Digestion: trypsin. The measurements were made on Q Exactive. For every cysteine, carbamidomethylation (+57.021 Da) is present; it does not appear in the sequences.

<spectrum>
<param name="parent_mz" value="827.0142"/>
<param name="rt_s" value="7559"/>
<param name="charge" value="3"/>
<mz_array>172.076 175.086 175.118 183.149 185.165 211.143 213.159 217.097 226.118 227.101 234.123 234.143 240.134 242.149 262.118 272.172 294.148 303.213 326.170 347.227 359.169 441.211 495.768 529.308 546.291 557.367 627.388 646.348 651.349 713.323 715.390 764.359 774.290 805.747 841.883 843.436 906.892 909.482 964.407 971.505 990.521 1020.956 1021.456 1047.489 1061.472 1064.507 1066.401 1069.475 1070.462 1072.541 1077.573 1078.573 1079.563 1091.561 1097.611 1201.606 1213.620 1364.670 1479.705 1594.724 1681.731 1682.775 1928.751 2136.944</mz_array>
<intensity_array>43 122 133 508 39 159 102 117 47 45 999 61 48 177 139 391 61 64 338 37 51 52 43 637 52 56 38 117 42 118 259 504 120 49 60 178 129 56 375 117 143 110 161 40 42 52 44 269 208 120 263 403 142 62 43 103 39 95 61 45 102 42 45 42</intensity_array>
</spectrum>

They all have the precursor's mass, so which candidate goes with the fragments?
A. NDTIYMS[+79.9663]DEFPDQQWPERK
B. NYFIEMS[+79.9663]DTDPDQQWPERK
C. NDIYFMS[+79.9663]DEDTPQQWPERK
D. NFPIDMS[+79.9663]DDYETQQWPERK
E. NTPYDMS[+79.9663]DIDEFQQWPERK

Answer: D
Matched fragment ions of the b and y series: 5 for A, 5 for B, 5 for C, 12 for D and 5 for E.

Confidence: high
Peak identities:
234.123	a2
529.308	y4
326.170	int(PID)
715.390	y5
843.436	y6
262.118	b2
1072.541	y8
971.505	y7
1201.606	y9
1364.670	y10
303.213	y2
1479.705	y11
359.169	b3
1594.724	y12